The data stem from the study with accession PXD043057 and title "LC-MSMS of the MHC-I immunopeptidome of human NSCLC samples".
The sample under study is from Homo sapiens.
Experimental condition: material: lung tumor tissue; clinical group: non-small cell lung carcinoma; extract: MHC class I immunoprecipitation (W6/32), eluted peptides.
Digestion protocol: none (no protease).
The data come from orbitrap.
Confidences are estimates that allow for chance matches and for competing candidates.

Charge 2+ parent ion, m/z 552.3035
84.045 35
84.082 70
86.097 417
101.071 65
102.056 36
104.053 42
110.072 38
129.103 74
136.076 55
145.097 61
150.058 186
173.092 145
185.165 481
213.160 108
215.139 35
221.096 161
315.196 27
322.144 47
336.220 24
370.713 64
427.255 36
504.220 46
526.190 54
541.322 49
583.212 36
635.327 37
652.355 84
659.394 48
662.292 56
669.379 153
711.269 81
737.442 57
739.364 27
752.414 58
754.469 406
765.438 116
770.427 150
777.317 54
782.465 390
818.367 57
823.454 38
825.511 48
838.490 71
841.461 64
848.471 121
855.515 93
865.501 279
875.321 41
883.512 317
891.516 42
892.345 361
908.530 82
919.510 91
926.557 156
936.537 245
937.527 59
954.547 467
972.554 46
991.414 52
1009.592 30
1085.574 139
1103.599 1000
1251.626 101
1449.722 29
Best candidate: KRQQQLTAM [high]
Molecular formula: C45H82N16O14S; Precursor mass error: +0.7 ppm; Bond coverage: 5 of 8; Measured neutral mass: 1102.592 Da; Order not fixed by the main ion series: K1-Q4
Peak assignments: 84.05 [immonium Q-NH3], 84.08 [immonium K-NH3], 86.10 [immonium L/I], 101.07 [immonium Q], 104.05 [immonium M], 150.06 [y_1], 221.10 [y_2], 322.14 [y_3], 541.32 [b_4], 652.36 [b_5-NH3], 669.38 [b_5], 754.47 [a_6], 765.44 [b_6-NH3], 782.47 [b_6], 855.52 [a_7], 865.50 [b_7-H2O], 883.51 [b_7], 926.56 [a_8], 936.54 [b_8-H2O], 937.53 [b_8-NH3], 954.55 [b_8], 1103.60 [p]